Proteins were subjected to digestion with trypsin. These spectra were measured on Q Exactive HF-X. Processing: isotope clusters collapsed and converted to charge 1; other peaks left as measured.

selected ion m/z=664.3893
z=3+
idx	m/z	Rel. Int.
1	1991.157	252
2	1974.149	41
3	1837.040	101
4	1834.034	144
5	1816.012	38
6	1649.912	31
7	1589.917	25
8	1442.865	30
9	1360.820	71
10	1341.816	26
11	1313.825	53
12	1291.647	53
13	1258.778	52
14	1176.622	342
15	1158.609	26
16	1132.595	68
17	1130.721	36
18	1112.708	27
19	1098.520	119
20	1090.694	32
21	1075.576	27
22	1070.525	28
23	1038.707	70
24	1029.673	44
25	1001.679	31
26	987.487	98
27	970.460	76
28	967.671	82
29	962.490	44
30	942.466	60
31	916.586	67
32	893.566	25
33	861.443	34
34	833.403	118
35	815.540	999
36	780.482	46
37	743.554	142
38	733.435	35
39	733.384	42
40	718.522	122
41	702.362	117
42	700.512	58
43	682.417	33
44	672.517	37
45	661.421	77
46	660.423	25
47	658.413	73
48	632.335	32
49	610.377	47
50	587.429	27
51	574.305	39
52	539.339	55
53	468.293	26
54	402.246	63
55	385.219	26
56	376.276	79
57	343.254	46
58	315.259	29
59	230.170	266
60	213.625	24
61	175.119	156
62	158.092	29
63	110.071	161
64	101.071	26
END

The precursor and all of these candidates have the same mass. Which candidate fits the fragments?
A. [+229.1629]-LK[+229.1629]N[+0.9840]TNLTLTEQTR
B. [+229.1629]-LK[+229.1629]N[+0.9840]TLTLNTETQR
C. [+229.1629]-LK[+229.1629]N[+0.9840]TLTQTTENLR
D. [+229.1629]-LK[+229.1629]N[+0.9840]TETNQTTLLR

Candidate C.

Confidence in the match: almost certain
Assigned peaks:
815.54,b(3)
1176.62,y(10)
230.17,intact tag
1991.16,parent
175.12,y(1)
916.59,b(4)
402.25,y(3)
700.51,b(2)
1291.65,y(11)
1258.78,b(7)
343.25,b(1)
1029.67,b(5)
962.49,y(8)
733.38,y(6)
672.52,a(2)
1130.72,b(6)
861.44,y(7)
632.34,y(5)
1001.68,a(5)
1442.87,b(9)-H2O
315.26,a(1)
158.09,y(1)-NH3
1075.58,y(9)
1112.71,b(6)-H2O
1158.61,y(10)-H2O
1341.82,b(8)-H2O
101.07,immonium Q
385.22,y(3)-NH3
1589.92,b(10)